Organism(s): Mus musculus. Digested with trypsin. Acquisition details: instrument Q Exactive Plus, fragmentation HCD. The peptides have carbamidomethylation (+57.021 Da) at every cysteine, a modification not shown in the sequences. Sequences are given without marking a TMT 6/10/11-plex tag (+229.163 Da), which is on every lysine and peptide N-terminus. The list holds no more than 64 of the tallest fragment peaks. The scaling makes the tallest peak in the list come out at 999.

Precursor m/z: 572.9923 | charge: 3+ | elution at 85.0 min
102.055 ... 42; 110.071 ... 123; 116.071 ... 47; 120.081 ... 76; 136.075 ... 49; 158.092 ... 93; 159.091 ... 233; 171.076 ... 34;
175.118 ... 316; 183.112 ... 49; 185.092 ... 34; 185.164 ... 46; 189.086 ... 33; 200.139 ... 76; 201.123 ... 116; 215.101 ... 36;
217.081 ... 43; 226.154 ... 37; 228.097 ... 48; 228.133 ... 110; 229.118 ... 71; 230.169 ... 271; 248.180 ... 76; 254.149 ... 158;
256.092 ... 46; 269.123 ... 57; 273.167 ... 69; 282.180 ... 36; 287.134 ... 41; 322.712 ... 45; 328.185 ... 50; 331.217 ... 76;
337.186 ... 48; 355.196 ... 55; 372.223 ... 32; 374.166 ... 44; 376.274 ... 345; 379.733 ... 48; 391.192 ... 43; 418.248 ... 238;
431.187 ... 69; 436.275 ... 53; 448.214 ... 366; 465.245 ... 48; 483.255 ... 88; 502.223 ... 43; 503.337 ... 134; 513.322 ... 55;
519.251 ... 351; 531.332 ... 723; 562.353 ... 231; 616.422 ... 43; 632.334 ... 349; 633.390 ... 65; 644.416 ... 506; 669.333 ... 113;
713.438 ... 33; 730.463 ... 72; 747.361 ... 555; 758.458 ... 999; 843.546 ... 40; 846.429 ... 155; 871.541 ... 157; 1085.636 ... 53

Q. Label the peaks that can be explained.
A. 175.118 (y1 +R); 391.192 (y3 +SE); 448.214 (y4 +G); 519.251 (y5 +A); 632.334 (y6 +L); 747.361 (y7 +D); 846.429 (y8 +V); 331.217 (b1 +T); 418.248 (b2 +S); 531.332 (b3 +L); 644.416 (b4 +L); 758.458 (b5 +N); 871.541 (b6 +L); 1085.636 (b8 +VD); 158.092 (y1-NH3); 287.134 (y2-NH3); 374.166 (y3-NH3); 431.187 (y4-NH3); 502.223 (y5-NH3); 513.322 (b3-H2O); 503.337 (a3); 616.422 (a4); 730.463 (a5); 843.546 (a6); 183.112 (internal-SL-H2O); 189.086 (internal-SE-CO); 200.139 (internal-LN-CO); 201.123 (internal-SL); 215.101 (internal-VD); 217.081 (internal-SE); 228.133 (internal-LN); 229.118 (internal-DL); 328.185 (internal-LVD); 102.055 (immonium E); 230.169 (cleaved tag)

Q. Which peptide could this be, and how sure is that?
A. TSLLNLVDLAGSER (99%)